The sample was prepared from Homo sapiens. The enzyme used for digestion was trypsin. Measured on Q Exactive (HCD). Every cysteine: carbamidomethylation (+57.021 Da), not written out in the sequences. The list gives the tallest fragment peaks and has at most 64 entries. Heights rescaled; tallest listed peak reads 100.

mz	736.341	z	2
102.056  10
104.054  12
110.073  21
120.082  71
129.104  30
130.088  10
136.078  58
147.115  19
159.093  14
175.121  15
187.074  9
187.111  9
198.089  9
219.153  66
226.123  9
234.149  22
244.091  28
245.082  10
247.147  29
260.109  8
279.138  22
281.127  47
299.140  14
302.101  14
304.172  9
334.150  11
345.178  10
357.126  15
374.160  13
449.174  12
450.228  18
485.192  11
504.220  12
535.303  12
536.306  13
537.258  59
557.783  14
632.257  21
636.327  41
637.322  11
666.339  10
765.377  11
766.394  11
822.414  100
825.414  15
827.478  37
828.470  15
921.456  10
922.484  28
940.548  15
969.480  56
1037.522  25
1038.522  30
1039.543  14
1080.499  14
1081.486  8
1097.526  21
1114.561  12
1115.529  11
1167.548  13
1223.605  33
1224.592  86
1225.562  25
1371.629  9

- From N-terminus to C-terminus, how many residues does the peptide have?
  It contains 13 residues.

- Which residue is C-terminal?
  Lysine, symbol K.

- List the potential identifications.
  - EGGMQFWVSSESK 0.99

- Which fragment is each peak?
  y_1	147.115
y_2	234.149
y_4	450.228
y_5	537.258
y_6	636.327
y_7	822.414
y_8	969.480
y_9	1097.526
b_2	187.074
b_3	244.091
y_1-H2O	129.104
y_1-NH3	130.088
y_3-H2O	345.178
y_9-NH3	1080.499
b_4-H2O	357.126
b_5-H2O	485.192
b_6-H2O	632.257
a_1	102.056
immonium M	104.054
immonium F	120.082
immonium W	159.093

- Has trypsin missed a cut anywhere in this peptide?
  No site was missed.

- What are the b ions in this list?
  b2 and b3.

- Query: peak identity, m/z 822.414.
  You are looking at y_7 at m/z 822.414, which corresponds to the last 7 residues (WVSSESK), charge 1+.

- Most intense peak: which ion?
  Assignment for m/z 822.414: y_7, i.e. the last 7 residues (WVSSESK), charge 1+.